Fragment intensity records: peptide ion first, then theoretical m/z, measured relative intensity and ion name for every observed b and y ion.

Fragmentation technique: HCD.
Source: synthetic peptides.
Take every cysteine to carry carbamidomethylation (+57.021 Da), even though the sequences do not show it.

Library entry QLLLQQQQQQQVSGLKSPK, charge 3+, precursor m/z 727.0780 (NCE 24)
147.113,0.06 "y1"
242.150,0.35 "b2"
244.166,0.10 "y2"
331.198,0.11 "y3"
355.234,0.33 "b3"
358.719,0.04 "y7(2+)"
408.253,0.02 "y8(2+)"
468.318,0.10 "b4"
472.282,0.03 "y9(2+)"
536.311,0.06 "y10(2+)"
596.377,0.04 "b5"
600.341,0.06 "y11(2+)"
629.398,0.07 "y6"
664.370,0.15 "y12(2+)"
716.430,0.17 "y7"
724.435,0.06 "b6"
728.399,0.34 "y13(2+)"
792.429,0.57 "y14(2+)"
815.499,0.10 "y8"
852.494,0.02 "b7"
856.458,1.00 "y15(2+)"
913.000,0.69 "y16(2+)"
943.557,0.08 "y9"
969.542,0.92 "y17(2+)"
1026.084,0.08 "y18(2+)"
1071.616,0.06 "y10"

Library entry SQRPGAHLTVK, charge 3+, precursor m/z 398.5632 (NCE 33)
147.113,0.53 "y1"
186.603,0.02 "b3(2+)"
216.098,0.08 "b2"
246.181,0.20 "y2"
263.640,0.01 "b5(2+)"
299.159,0.02 "b6(2+)"
299.190,0.14 "y5(2+)"
334.708,0.01 "y6(2+)"
347.229,0.21 "y3"
367.688,1.00 "b7(2+)"
372.199,0.24 "b3"
411.745,0.06 "y8(2+)"
424.230,0.27 "b8(2+)"
460.313,0.22 "y4"
474.754,0.29 "b9(2+)"
489.796,0.06 "y9(2+)"
524.288,0.04 "b10(2+)"
526.273,0.16 "b5"
553.825,0.05 "y10(2+)"
597.310,0.93 "b6"
725.430,0.03 "y7"
734.369,0.45 "b7"
822.483,0.02 "y8"
847.453,0.02 "b8"

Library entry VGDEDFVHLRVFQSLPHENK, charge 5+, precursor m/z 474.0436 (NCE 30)
147.113,0.05 "y1"
157.097,0.16 "b2"
261.156,0.23 "y2"
264.132,0.05 "y4(2+)"
312.659,0.48 "y5(2+)"
390.198,0.12 "y3"
489.940,0.12 "y12(3+)"
527.257,0.25 "y4"
535.627,0.67 "y13(3+)"
568.650,0.26 "y14(3+)"
617.672,0.25 "y15(3+)"
624.310,1.00 "y5"
656.015,0.71 "y16(3+)"
677.865,0.09 "y11(2+)"
699.029,0.32 "y17(3+)"
734.407,0.31 "y12(2+)"
737.371,0.10 "y18(3+)"
802.936,0.35 "y13(2+)"
852.471,0.13 "y14(2+)"